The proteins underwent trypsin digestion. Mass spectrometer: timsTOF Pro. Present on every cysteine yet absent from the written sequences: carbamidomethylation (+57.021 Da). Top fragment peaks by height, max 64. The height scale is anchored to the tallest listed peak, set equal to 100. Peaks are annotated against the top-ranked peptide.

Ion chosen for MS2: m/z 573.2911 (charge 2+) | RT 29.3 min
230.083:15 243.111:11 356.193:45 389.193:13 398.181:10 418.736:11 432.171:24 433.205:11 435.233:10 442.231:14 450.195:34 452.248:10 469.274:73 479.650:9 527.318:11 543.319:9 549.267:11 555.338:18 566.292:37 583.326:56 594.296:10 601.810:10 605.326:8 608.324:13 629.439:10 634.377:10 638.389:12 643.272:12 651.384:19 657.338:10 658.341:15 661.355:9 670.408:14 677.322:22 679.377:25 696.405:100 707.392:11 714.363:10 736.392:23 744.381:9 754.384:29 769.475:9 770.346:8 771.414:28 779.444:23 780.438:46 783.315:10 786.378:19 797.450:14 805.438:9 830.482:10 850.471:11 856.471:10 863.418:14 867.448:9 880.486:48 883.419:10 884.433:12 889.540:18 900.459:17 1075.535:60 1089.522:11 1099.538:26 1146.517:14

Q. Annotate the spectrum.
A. {"b2": 243.111, "b3": 356.193, "y4-H2O": 432.171, "b4-NH3": 452.248, "b4": 469.274, "b5-NH3": 566.292, "b5": 583.326, "y6": 677.322, "b6-NH3": 679.377, "b6": 696.405, "b7-H2O": 779.444, "b7-NH3": 780.438, "b7": 797.450, "b8-H2O": 880.486}

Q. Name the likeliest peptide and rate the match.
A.
* NQILNLTTDN	near certain

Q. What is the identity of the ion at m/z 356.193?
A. That's b3 at m/z 356.193, in other words the first 3 residues (NQI), charge 1+.

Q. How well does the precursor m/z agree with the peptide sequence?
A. With a calculated m/z of 573.2935, the error comes to -4.2 ppm.

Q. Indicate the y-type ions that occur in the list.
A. y6.

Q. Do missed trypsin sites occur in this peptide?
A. Zero missed sites.